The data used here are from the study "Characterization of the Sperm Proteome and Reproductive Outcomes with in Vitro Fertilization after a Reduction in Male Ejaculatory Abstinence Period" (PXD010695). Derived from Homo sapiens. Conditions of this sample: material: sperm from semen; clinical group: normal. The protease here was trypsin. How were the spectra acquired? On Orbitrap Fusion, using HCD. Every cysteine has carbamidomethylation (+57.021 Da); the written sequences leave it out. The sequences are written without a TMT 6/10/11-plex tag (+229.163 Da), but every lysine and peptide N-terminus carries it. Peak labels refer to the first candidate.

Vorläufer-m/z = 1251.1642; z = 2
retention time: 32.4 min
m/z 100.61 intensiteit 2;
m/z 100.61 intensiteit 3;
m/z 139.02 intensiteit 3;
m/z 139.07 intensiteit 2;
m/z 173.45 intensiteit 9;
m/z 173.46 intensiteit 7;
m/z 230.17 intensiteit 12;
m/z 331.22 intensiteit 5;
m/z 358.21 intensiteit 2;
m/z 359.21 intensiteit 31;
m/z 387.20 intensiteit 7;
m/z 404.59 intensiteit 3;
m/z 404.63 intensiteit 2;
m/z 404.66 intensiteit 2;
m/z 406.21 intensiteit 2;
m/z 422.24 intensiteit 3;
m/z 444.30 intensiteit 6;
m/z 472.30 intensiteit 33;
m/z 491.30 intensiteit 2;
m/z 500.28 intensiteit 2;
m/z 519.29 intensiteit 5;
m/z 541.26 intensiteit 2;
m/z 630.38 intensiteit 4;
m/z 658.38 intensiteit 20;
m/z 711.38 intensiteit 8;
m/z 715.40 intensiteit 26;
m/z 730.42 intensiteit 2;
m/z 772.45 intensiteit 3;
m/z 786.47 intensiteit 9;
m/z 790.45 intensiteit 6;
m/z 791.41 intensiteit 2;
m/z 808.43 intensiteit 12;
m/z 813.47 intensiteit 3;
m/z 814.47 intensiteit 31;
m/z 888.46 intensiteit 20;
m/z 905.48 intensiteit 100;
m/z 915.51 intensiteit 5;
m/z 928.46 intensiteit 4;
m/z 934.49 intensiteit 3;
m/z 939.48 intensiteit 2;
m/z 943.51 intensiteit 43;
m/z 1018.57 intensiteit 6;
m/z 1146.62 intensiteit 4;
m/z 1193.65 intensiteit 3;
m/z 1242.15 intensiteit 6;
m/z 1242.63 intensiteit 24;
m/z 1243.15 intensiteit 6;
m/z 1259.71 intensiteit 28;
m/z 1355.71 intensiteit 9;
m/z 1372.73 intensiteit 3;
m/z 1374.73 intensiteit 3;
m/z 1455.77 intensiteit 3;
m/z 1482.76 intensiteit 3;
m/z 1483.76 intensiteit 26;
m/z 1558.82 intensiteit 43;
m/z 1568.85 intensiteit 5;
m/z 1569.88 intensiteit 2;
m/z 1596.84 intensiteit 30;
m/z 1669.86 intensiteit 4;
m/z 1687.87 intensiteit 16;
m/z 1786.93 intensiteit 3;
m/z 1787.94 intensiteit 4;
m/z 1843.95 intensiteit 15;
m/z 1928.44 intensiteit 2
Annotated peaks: 387.20 -> y3 | 500.28 -> y4 | 711.38 -> y6 | 808.43 -> y7 | 905.48 -> y8 | 1018.57 -> y9 | 1146.62 -> y10 | 1259.71 -> y11 | 1374.73 -> y12 | 1558.82 -> y14 | 1687.87 -> y15 | 1786.93 -> y16 | 1843.95 -> y17 | 359.21 -> b1 | 472.30 -> b2 | 658.38 -> b3 | 715.40 -> b4 | 814.47 -> b5 | 943.51 -> b6 | 1242.63 -> b9 | 1355.71 -> b10 | 1483.76 -> b11 | 1596.84 -> b12 | 791.41 -> y7-17 | 888.46 -> y8-17 | 1669.86 -> y15-18 | 331.22 -> a1 | 444.30 -> a2 | 630.38 -> a3 | 786.47 -> a5 | 915.51 -> a6 | 1455.77 -> a11 | 1568.85 -> a12 | 1242.15 -> p-18^2 | 406.21 -> internal PPPN | 422.24 -> internal PPNI | 519.29 -> internal PPPNI | 230.17 -> cleaved tag | 1787.94 -> y16+i
Proposed peptide: EIWGVEPSDLQIPPPNIPRD, probability 0.99
Modifications: only the fixed ones | Mass error: -1.1 ppm | Intensity explained: 88% | Bonds covered: 15 of 19 | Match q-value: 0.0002 | Source protein: Glycogen phosphorylase, brain form (PYGB, P11216) | Taxon: Homo sapiens | Observed mass: 2500.314 Da | Order not shown by the fragments: P7-S8, P15-N16, P18-D20